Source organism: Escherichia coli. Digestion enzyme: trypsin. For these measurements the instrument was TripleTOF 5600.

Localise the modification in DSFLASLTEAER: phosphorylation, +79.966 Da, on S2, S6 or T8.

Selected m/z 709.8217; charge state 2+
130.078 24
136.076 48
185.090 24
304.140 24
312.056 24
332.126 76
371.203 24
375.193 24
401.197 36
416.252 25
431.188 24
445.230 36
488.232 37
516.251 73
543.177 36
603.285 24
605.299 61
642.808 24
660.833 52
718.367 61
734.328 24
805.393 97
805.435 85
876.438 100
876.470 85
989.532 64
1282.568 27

The modification is placed on S2, which gives DS(ph)FLASLTEAER. Checked against y7 at 805.393, y8 at 876.438 and y9 at 989.532: S2 fits, no fit for S6. The assignment to S2 agrees with y7 at 805.393, y8 at 876.438 and y9 at 989.532, while the assignment to T8 does not.

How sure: high, 99%
Fragment ions: 375.193 y3, 605.299 y5, 718.367 y6, 805.393 y7, 876.438 y8, 989.532 y9, 543.177 b4, 332.126 b3-H3PO4, 516.251 b5-H3PO4, 603.285 b6-H3PO4, 660.833 parent-H3PO4²⁺